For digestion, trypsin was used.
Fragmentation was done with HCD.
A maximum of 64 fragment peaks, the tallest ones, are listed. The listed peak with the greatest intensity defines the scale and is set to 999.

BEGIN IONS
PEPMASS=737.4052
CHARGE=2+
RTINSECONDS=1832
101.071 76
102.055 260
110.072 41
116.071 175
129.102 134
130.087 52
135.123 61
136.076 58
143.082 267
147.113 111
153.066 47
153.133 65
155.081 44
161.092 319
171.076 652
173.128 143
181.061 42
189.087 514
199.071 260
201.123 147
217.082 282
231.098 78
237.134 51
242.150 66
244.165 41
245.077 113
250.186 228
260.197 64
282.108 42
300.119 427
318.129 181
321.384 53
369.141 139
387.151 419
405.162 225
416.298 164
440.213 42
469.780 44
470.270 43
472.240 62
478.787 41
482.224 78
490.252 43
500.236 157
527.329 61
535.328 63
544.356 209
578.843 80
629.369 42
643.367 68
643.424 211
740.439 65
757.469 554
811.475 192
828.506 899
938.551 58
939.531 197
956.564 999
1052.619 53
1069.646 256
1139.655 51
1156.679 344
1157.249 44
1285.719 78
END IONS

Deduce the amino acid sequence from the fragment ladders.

The precursor has m/z 737.4052 and charge 2+, which gives a neutral mass of 1472.796 Da.

We read the y series from the C-terminus, starting from water plus a proton (19.018):
y1 147.113: +128.095 = K
y2 260.197: +113.084 = L/I
y3 416.298: +156.101 = R
y4 544.356: +128.058 = Q
y5 643.424: +99.068 = V
y6 757.469: +114.045 = N
y7 828.506: +71.037 = A
y8 956.564: +128.058 = Q
y9 1069.646: +113.082 = L/I
y10 1156.679: +87.033 = S
y11 1285.719: +129.040 = E
From the final y ion to the whole peptide (MH+): 188.08 = maybe S + T; order not shown

The b-ion series, read from the N-terminus, with a start of 1.007 (one proton):
b2 189.087: +188.080 = maybe G + M, or S + T; order not shown
b3 318.129: +129.042 = E
b4 405.162: +87.033 = S

Partial sequence: [188.080 Da]ESLQANVQRLK. L is written for L/I.

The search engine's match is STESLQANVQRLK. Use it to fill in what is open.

188.080 = ST (calculated 188.080)
Whole peptide: calculated 1472.795 Da, measured 1472.796.

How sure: 99%
Annotation:
mz,ion
147.113,y1+
260.197,y2+
416.298,y3+
544.356,y4+
643.424,y5+
757.469,y6+
828.506,y7+
956.564,y8+
478.787,y8++
1069.646,y9+
535.328,y9++
1156.679,y10+
578.843,y10++
1285.719,y11+
643.367,y11++
189.087,b2+
318.129,b3+
405.162,b4+
129.102,y1-H2O+
130.087,y1-NH3+
527.329,y4-NH3+
740.439,y6-NH3+
811.475,y7-NH3+
939.531,y8-NH3+
470.270,y8-NH3++
1052.619,y9-NH3+
1139.655,y10-NH3+
171.076,b2-H2O+
300.119,b3-H2O+
387.151,b4-H2O+
500.236,b5-H2O+
161.092,a2+
173.128,int(SL-CO)
199.071,int(ES-H2O)
201.123,int(SL)
217.082,int(ES)
231.098,int(TE)
242.150,int(LQ)
101.071,imm Q
102.055,imm E